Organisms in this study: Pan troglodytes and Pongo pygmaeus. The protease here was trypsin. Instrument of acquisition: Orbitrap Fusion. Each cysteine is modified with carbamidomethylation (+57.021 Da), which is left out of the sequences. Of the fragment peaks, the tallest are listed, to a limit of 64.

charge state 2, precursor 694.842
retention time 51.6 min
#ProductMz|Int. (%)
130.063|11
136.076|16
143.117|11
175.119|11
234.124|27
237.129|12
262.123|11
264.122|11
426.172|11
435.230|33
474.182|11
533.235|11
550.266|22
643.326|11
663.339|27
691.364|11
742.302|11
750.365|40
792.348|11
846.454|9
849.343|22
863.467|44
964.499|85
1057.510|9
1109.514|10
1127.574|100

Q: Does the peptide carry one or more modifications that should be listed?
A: No modifications to list.

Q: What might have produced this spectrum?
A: NFYTLSIDYPR, probability 99%

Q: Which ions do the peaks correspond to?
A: 1127.574 y9, 964.499 y8, 863.467 y7, 750.365 y6, 435.230 y3, 234.124 a2, 663.339 y5, 550.266 y4, 136.076 Imm-Y, 175.119 y1, 262.123 b2, 533.235 y4-NH3

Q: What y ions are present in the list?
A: y1, y3, y4, y5, y6, y7, y8 and y9.

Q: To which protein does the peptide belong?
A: RNASE13 isoform 1 (CK820_G0047345, A0A2J8JHX0, Pan troglodytes), residues 31 to 41.

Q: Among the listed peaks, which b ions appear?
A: b2.